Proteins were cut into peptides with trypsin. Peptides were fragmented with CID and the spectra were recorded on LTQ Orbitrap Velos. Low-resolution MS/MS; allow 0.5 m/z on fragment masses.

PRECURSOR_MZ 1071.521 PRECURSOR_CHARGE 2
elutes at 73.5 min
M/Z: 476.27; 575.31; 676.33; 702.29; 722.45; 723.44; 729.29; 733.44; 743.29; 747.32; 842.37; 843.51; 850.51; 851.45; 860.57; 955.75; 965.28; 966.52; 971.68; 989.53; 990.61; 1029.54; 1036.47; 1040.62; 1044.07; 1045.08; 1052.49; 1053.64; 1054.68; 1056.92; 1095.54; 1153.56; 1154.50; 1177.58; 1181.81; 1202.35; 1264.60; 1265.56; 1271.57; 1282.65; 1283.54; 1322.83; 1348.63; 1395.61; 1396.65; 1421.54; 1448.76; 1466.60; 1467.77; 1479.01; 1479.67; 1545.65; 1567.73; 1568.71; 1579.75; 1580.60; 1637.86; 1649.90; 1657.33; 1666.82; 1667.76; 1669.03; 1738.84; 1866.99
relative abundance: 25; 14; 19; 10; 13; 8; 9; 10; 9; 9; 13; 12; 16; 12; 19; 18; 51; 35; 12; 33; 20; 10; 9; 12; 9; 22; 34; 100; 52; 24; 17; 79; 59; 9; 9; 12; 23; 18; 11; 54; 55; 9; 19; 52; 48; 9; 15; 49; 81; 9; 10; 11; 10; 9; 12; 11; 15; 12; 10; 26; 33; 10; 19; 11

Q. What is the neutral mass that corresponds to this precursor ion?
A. 2141.027 Da; that is (m/z − 1.00728) times 2.

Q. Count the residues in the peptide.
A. 20 amino acid residues.

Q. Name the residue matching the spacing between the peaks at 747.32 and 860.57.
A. The interval measures 113.25 and matches leucine or isoleucine (L/I), residue mass 113.08.

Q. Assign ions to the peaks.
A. 476.27 = y(4), 575.31 = y(5), 722.45 = y(6), 850.51 = y(7), 1052.49 = y(9), 1153.56 = y(10), 1282.65 = y(11), 1395.61 = y(12), 1466.60 = y(13), 1579.75 = y(14), 676.33 = b(7), 747.32 = b(8), 860.57 = b(9), 989.53 = b(10), 1177.58 = b(12), 1567.73 = b(15), 1666.82 = b(16), 1866.99 = b(18), 1448.76 = y(13)-H2O, 729.29 = b(8)-H2O, 842.37 = b(9)-H2O, 1264.60 = y(11)-H2O or a(13), 990.61 = b(10) isotope, 1154.50 = y(10) isotope, 1396.65 = y(12) isotope, 1568.71 = b(15) isotope, 1580.60 = y(14) isotope, 1667.76 = b(16) isotope

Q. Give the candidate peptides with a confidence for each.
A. VDFGSGIALETSDQFVAETR, 99%